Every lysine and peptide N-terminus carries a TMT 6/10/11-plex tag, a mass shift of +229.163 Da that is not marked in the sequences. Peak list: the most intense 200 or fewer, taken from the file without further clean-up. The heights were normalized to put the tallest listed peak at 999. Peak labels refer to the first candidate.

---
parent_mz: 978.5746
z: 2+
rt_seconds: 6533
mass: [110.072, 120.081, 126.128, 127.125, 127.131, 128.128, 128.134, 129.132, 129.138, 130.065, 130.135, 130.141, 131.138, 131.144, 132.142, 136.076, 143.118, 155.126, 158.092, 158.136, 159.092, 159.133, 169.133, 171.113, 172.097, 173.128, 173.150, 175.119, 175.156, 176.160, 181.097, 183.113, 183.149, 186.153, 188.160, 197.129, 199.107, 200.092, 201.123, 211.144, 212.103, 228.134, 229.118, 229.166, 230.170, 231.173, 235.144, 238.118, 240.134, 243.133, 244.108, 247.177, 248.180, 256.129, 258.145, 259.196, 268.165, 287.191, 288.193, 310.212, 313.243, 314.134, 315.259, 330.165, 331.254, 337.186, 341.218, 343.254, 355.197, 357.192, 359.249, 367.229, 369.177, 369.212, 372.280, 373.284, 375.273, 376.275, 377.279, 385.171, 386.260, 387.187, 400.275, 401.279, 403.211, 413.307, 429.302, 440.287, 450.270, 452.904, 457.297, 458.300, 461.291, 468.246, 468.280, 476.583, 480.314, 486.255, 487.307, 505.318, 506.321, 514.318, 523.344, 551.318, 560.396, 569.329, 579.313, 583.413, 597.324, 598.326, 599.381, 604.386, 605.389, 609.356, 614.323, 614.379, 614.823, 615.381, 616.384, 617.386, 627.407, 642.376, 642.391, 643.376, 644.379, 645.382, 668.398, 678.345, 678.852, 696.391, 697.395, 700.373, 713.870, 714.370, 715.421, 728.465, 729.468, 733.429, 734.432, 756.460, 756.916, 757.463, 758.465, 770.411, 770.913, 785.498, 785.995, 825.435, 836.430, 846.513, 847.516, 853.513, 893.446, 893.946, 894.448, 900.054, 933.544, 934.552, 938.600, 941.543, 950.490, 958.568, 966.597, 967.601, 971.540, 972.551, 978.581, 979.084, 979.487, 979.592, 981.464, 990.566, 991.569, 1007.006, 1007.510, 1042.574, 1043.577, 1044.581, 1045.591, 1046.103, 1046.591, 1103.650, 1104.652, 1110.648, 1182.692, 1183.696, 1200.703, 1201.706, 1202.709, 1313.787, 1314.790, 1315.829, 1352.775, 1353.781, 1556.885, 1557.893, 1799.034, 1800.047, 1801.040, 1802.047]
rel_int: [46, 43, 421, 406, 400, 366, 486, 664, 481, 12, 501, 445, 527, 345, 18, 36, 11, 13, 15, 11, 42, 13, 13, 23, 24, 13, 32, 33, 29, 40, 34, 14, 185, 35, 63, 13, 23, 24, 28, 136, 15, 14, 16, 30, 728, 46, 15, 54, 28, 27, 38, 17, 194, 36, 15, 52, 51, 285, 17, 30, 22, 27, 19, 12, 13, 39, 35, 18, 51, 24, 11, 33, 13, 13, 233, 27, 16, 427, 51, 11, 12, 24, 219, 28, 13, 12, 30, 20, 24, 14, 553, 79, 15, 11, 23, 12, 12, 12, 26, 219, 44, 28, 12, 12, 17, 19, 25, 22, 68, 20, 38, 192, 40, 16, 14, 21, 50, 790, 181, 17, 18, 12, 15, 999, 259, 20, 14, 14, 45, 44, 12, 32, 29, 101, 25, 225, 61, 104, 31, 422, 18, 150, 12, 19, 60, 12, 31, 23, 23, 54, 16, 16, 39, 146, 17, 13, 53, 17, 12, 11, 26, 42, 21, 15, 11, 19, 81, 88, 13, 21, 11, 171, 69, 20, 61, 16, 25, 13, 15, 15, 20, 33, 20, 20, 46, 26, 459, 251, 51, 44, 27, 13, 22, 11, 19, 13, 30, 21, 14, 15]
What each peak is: [(376.275, "y1 +K"), (505.318, "y2 +E"), (604.386, "y3 +V"), (733.429, "y4 +E"), (846.513, "y5 +L"), (933.544, "y6 +S"), (990.566, "y7 +G"), (1103.650, "y8 +I"), (1200.703, "y9 +P"), (1313.787, "y10 +I"), (1556.885, "y12 +GW"), (287.191, "b1 +G"), (400.275, "b2 +I"), (457.297, "b3 +G"), (643.376, "b4 +W"), (756.460, "b5 +I"), (853.513, "b6 +P"), (966.597, "b7 +I"), (1110.648, "b9 +GS"), (1352.775, "b11 +LE"), (359.249, "y1-NH3"), (487.307, "y2-H2O"), (715.421, "y4-H2O"), (972.551, "y7-H2O"), (1182.692, "y9-H2O"), (259.196, "a1"), (372.280, "a2"), (429.302, "a3"), (615.381, "a4"), (728.465, "a5"), (938.600, "a7"), (978.581, "prec++"), (143.118, "internal-IG-CO"), (171.113, "internal-IG"), (173.128, "internal-SL-CO"), (183.113, "internal-SL-H2O"), (183.149, "internal-IP-CO"), (201.123, "internal-SL"), (211.144, "internal-IP"), (229.118, "internal-EV"), (240.134, "internal-IGS-H2O"), (243.133, "internal-LE"), (244.108, "internal-GW"), (258.145, "internal-IGS"), (268.165, "internal-PIG"), (330.165, "internal-SLE"), (355.197, "internal-PIGS"), (357.192, "internal-IGW"), (387.187, "internal-GSLE"), (468.280, "internal-PIGSL"), (597.324, "internal-PIGSLE"), (159.092, "imm. W"), (230.170, "tag ion"), (126.128, "reporter"), (127.125, "reporter"), (127.131, "reporter"), (128.128, "reporter"), (128.134, "reporter"), (129.132, "reporter"), (129.138, "reporter"), (130.135, "reporter"), (130.141, "reporter"), (131.138, "reporter"), (131.144, "reporter"), (132.142, "reporter M+1"), (231.173, "tag ion M+1"), (288.193, "b1 M+1"), (373.284, "a2 M+1"), (377.279, "y1 M+1"), (401.279, "b2 M+1"), (458.300, "b3 M+1"), (506.321, "y2 M+1"), (598.326, "internal-PIGSLE M+1"), (605.389, "y3 M+1"), (616.384, "a4 M+1"), (617.386, "a4 M+2"), (644.379, "b4 M+1"), (645.382, "b4 M+2"), (729.468, "a5 M+1"), (734.432, "y4 M+1"), (757.463, "b5 M+1"), (758.465, "b5 M+2"), (847.516, "y5 M+1"), (934.552, "y6 M+1"), (967.601, "b7 M+1"), (979.084, "prec++ M+1"), (979.592, "prec++ M+2"), (991.569, "y7 M+1"), (1104.652, "y8 M+1"), (1183.696, "y9-H2O M+1"), (1201.706, "y9 M+1"), (1202.709, "y9 M+2"), (1314.790, "y10 M+1"), (1353.781, "b11 M+1"), (1557.893, "y12 M+1")]
Peptide call: GIGWIPIGSLEVEK
Match confidence: high
Other possibilities: nothing close
PTMs: only the fixed ones | Molecular formula: C86[13C]8H152N18[15N]2O24 | Theoretical neutral mass: 1955.1497 Da | Share of listed intensity explained: 84% | Cleavages seen: 13 of 13 | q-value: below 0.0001 | From protein: Nebulin (NEB, F6U1P4) | Position in protein: 1198-1211 | Taxon: Equus caballus

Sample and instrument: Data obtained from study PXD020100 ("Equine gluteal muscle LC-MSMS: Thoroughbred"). Species sampled: Equus caballus. Conditions of this sample: strain: Thoroughbred; material: gluteus medius muscle; mixed groups: 5 RER-susceptible and 5 control horses in one TMT11 multiplex. The protein sample was treated with trypsin for digestion. Instrument | Q Exactive HF.